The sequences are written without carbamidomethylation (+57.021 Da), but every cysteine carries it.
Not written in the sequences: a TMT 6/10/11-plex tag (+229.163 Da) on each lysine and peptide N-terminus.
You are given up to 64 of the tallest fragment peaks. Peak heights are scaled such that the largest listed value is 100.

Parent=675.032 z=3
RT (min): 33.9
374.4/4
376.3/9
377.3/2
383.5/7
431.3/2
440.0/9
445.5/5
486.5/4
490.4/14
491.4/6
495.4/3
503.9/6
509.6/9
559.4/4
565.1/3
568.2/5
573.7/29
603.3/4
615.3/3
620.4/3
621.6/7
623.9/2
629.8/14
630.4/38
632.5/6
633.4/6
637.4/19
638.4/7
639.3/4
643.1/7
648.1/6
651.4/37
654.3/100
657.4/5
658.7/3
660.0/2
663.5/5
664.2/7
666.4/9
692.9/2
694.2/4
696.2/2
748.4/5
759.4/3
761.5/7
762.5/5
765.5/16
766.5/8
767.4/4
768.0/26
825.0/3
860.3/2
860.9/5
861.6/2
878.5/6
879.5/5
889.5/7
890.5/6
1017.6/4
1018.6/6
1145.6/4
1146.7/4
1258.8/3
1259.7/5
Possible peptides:
1. QQFQQQQLQM[Oxidation]NK, confident
PTMs: oxidation on M10
Chemical formula: C81[13C]8H145N23[15N]2O26S
Explained intensity: 34%
Bonds covered: 9 of 11
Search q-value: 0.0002
Source protein: Histone deacetylase 4 (HDAC4, P56524)
Protein's organism: Homo sapiens
Order taken from the database: Q1-F3
What each peak is:
573.7	b7++
637.4	y3
765.5	y4
490.4	y2
629.8	b8++
509.6	b6++
376.3	y1
440.0	y5++
766.5	y4 isotope
889.5	b5
761.5	b4
638.4	y3 isotope
503.9	y6++
491.4	y2 isotope
633.4	b3
878.5	y5
748.4	y4-NH3
1017.6	b6
1145.6	b7
620.4	y3-NH3
1258.8	b8
377.3	y1 isotope

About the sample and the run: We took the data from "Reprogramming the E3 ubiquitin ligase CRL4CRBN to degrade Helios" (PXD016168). organism=Homo sapiens. Protein digestion was performed with trypsin. Fragmentation: CID; instrument: Orbitrap Fusion Lumos. Low-resolution MS/MS; allow 0.5 m/z on fragment masses.